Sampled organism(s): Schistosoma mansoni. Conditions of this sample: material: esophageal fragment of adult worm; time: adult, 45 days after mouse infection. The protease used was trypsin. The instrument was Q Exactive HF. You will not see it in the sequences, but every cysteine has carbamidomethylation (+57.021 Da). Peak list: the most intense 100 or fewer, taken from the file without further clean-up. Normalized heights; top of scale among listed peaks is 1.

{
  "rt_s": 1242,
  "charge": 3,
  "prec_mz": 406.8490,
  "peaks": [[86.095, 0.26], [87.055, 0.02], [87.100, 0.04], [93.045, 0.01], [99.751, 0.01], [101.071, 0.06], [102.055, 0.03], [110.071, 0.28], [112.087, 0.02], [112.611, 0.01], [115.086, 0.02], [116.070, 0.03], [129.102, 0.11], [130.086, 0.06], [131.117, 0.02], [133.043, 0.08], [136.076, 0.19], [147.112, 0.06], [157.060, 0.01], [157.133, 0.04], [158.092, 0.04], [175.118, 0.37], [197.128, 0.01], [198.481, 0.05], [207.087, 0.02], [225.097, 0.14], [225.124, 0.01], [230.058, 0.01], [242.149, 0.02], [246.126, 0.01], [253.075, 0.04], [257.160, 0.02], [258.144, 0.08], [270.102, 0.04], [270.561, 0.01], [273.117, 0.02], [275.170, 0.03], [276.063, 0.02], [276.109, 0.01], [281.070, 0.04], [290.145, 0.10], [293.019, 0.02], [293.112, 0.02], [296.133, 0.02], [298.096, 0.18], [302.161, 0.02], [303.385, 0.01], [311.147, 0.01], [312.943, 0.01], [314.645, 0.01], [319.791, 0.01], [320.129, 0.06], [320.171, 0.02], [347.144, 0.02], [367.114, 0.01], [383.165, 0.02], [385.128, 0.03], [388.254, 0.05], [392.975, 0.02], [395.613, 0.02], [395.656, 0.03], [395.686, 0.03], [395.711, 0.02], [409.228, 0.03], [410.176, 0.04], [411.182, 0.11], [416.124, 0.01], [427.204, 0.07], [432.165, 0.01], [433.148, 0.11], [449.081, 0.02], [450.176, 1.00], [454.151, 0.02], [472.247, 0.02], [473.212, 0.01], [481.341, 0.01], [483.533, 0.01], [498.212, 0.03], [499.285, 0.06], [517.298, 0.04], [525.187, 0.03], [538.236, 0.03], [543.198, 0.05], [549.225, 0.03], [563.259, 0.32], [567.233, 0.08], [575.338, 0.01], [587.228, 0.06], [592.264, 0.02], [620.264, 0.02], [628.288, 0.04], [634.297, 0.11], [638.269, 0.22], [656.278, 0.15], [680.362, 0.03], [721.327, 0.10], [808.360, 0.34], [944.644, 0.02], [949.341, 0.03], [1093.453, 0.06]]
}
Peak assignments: [(86.095, "imm(L/I)"), (110.071, "imm(H)"), (112.087, "imm(R-NH3)"), (133.043, "imm(C(cam))"), (158.092, "y_1-NH3"), (175.118, "y_1"), (246.126, "a_2"), (270.102, "int. CH-CO"), (273.117, "y_2-NH3"), (276.063, "int. CD"), (290.145, "y_2"), (298.096, "int. CH"), (367.114, "int. CHS-H2O"), (383.165, "int. HSSA"), (385.128, "int. CHS"), (411.182, "b_3"), (432.165, "y_3-H2O"), (433.148, "y_3-NH3"), (450.176, "y_3"), (473.212, "y_8(2+)"), (498.212, "b_4"), (563.259, "y_4"), (567.233, "b_5-H2O"), (628.288, "a_6"), (634.297, "y_5"), (638.269, "b_6-H2O"), (656.278, "b_6"), (721.327, "y_6"), (808.360, "y_7")]
Top candidate: LCHSSAICDR
Chance of being right: 99%
Mods: only the fixed ones; Monoisotopic mass: 1217.5281 Da; Precursor error: -2.4 ppm; Intensity explained: 64%; Bonds covered: 8 of 9; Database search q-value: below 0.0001
Likely interfering peptide: HSANQYEIQK/3 at m/z 406.53, with y_1 147.112, b_2 225.097, y_2 275.170, b_3 296.133, y_3 388.254, b_4 410.176, y_4 517.298, b_5 538.236, y_5 680.362